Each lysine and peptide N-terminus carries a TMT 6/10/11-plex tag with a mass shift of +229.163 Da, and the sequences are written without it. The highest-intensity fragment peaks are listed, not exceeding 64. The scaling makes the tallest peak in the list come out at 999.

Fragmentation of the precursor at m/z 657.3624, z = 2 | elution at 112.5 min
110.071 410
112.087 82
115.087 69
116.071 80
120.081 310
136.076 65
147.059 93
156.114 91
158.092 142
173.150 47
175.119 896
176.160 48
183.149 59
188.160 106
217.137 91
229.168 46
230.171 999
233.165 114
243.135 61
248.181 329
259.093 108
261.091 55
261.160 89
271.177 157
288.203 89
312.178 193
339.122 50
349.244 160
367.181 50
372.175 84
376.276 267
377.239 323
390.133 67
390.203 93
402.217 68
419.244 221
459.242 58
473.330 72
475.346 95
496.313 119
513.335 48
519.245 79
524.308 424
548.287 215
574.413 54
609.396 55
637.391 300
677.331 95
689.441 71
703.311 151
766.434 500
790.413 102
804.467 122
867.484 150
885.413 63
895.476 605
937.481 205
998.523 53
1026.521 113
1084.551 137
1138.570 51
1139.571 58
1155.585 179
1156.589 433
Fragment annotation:
- y1+ +R, 175.119
- y2+ +I, 288.203
- y3+ +M, 419.244
- y4+ +E, 548.287
- y5+ +E, 677.331
- y6+ +I, 790.413
- y7+ +F, 937.481
- b1+ +F, 377.239
- b2+ +F, 524.308
- b3+ +I, 637.391
- b4+ +E, 766.434
- b5+ +E, 895.476
- b6+ +M, 1026.521
- y1-NH3+, 158.092
- y2-NH3+, 271.177
- y3-NH3+, 402.217
- a1+, 349.244
- a2+, 496.313
- a3+, 609.396
- a5+, 867.484
- a6+, 998.523
- int FI-CO, 233.165
- int IE, 243.135
- int EE, 259.093
- int EM, 261.091
- int FI, 261.160
- int IEE, 372.175
- int EEM, 390.133
- int FIE, 390.203
- int FIEE, 519.245
- immonium R-NH3, 112.087
- immonium F, 120.081
- cleaved tag, 230.171
Peptide: FFIEEMIR [very high]
Modifications: only the fixed ones; Formula: C59[13C]4H97N12[15N]O15S; Monoisotopic mass: 1312.7052 Da; Mass error: +3.8 ppm; Backbone bonds with an ion: 7 of 7; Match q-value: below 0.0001; Taxon: Homo sapiens

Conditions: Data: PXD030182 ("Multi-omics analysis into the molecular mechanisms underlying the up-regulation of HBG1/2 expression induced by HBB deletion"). Species: Homo sapiens. FASP trypsin digestion, 6-plex TMT labelling, HPLC peptide fractionation, TiO2 phosphopeptide enrichment; nano-LC (EASY-nLC 1000) C18 gradient with formic acid/acetonitrile, Orbitrap Exploris 480, DDA top-15 HCD. The sample: strain: HUDEP2; material: cells; mixed conditions: wild type and HBB knockout. Digested with trypsin. The peptide ions were fragmented by HCD.